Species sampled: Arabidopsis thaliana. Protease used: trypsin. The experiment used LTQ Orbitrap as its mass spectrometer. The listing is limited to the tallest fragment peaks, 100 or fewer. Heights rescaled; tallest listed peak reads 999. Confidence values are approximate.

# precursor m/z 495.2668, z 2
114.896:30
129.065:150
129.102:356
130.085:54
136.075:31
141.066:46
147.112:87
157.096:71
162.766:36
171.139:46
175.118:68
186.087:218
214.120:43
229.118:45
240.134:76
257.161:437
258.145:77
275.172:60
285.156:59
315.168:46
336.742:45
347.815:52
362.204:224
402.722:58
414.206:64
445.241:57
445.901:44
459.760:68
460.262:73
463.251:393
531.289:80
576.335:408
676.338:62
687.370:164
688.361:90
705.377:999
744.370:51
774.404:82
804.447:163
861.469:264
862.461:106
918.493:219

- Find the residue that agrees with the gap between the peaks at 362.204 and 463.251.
  Spacing 101.047 -> threonine (T), residue mass 101.048.

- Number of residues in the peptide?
  Length: 10 residues.

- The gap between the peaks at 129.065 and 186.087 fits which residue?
  The separation is 57.022, consistent with glycine (G) at residue mass 57.021.

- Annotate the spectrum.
  b2+ = 129.065; y1-H2O+ = 129.102; y1-NH3+ = 130.085; y1+ = 147.112; internal GV = 157.096; b3+ = 186.087; internal GGV = 214.120; internal VE = 229.118; y2-H2O+ = 257.161; y2-NH3+ = 258.145; y2+ = 275.172; b4+ = 285.156; y3+ = 362.204; y7++ = 402.722; y4-H2O+ = 445.241; y4+ = 463.251; y5+ = 576.335; y6-H2O+ = 687.370; y6+ = 705.377; y7+ = 804.447; y8+ = 861.469; y9+ = 918.493

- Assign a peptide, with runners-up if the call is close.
  1) AGGVELTSQK (confidence 0.99)

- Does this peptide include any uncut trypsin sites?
  Missed sites: 0.

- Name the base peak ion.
  m/z 705.377 = y6+; the last 6 residues (ELTSQK), charge 1+.